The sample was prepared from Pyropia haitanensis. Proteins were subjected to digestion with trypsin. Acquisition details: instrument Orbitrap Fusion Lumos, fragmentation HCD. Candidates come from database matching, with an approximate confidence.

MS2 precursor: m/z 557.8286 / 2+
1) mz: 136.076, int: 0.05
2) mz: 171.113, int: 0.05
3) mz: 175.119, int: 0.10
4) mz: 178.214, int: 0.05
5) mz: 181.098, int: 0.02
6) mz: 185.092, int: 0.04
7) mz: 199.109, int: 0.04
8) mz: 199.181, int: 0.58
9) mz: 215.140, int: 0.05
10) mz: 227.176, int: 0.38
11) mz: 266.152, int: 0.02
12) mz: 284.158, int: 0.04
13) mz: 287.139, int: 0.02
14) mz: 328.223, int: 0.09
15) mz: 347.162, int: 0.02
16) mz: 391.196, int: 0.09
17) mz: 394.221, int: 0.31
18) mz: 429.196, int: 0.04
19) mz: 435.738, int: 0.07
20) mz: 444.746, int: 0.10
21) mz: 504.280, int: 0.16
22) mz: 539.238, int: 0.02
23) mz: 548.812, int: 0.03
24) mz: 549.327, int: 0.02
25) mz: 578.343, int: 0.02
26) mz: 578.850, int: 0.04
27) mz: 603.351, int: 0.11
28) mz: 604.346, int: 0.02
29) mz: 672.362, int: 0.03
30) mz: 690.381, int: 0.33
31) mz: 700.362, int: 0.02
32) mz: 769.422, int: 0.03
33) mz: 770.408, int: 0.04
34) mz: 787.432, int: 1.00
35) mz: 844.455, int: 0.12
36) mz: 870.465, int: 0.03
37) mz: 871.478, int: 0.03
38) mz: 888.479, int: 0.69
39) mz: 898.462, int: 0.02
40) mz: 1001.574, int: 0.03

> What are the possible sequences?
LITPSVLSER
Conf.: 0.99
Close rivals: none found

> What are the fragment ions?
171.113 is internal TP-CO, 175.119 is y1, 181.098 is internal TP-H2O, 185.092 is internal PS, 199.109 is internal TP, 199.181 is a2, 215.140 is internal IT, 227.176 is b2, 287.139 is y2-NH3, 328.223 is b3, 391.196 is y3, 394.221 is y7^2, 435.738 is y8-H2O^2, 444.746 is y8^2, 504.280 is y4, 548.812 is precursor-H2O^2, 603.351 is y5, 672.362 is y6-H2O, 690.381 is y6, 769.422 is y7-H2O, 770.408 is y7-NH3, 787.432 is y7, 870.465 is y8-H2O, 888.479 is y8, 1001.574 is y9